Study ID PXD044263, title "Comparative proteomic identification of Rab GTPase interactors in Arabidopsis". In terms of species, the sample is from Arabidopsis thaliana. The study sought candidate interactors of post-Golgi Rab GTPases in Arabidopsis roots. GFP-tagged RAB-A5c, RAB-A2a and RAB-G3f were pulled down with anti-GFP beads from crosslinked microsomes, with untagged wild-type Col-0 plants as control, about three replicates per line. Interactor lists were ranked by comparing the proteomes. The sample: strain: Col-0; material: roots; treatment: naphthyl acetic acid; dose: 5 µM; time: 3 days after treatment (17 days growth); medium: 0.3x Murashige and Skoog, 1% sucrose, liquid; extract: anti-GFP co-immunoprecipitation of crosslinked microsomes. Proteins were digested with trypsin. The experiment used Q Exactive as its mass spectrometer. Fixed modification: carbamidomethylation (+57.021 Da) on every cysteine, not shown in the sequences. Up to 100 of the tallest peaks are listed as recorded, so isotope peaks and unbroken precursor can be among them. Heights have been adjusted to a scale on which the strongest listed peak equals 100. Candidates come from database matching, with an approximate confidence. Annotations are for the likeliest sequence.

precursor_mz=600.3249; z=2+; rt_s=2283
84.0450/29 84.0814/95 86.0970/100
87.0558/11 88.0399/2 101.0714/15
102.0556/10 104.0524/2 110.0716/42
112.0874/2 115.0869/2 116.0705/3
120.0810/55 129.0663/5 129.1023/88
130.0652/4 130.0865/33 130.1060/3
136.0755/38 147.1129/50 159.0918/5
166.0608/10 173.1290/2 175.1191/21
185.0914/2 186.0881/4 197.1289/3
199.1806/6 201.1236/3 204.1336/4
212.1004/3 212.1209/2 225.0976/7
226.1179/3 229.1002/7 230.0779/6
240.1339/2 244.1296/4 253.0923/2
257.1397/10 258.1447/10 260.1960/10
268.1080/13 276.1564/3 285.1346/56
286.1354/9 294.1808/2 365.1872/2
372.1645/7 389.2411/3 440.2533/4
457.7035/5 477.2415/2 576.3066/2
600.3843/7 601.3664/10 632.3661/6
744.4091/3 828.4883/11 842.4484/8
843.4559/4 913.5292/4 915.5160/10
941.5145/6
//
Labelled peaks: E-H2O immonium at 84.0450; K-NH3 immonium at 84.0814; L/I immonium at 86.0970; E immonium at 102.0556; H immonium at 110.0716; F immonium at 120.0810; y1-H2O at 129.1023; y1-NH3 at 130.0865; y1-H2O isotope at 130.1060; y1 at 147.1129; internal SP at 185.0914; internal PV at 197.1289; internal HS at 225.0976; internal VSG-H2O at 226.1179; internal VSG at 244.1296; a2 at 257.1397; y2-H2O at 258.1447; y2 at 276.1564; b2 at 285.1346; b2 isotope at 286.1354; b3 at 372.1645; y3 at 389.2411; internal PVSGV at 440.2533; y6 at 632.3661; y8 at 828.4883; y9 at 915.5160
First choice: FHSPVSGVIEK
Reliability: secure, 99%
Chemical formula: C55H86N14O16
Theoretical neutral mass: 1198.6346 Da
Precursor mass error: +0.5 ppm
Intensity explained: 73%
Bond coverage: 6 of 10
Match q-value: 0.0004
Observed mass: 1198.635 Da
Order not fixed by the main ion series: F1-H2, P4-V5, S6-V8